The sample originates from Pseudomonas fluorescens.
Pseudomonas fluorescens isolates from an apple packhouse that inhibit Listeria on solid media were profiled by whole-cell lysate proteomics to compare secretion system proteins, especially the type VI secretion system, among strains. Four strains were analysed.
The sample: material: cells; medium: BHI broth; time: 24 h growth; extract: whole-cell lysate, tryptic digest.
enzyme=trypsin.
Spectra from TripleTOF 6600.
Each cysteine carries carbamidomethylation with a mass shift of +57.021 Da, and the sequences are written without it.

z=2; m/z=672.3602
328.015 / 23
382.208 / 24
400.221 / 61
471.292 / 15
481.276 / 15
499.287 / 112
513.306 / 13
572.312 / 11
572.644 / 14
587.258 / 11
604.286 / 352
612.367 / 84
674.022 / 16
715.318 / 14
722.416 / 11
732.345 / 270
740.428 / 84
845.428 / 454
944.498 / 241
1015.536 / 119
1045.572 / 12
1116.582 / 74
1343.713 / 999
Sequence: AGVTAVIQPGGSMR
Probability: 90%
Error: +2.3 ppm; Matched intensity: 97%; Bonds covered: 6 of 13; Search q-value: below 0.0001; Order not fixed by the main ion series: A1-V3, P9-R14
What each peak is: 382.208 -> b5-H2O+; 400.221 -> b5+; 471.292 -> a6+; 481.276 -> b6-H2O+; 499.287 -> b6+; 587.258 -> y6-NH3+; 604.286 -> y6+; 612.367 -> b7+; 715.318 -> y7-NH3+; 722.416 -> b8-H2O+; 732.345 -> y7+; 740.428 -> b8+; 845.428 -> y8+; 944.498 -> y9+; 1015.536 -> y10+; 1116.582 -> y11+; 1343.713 -> precursor+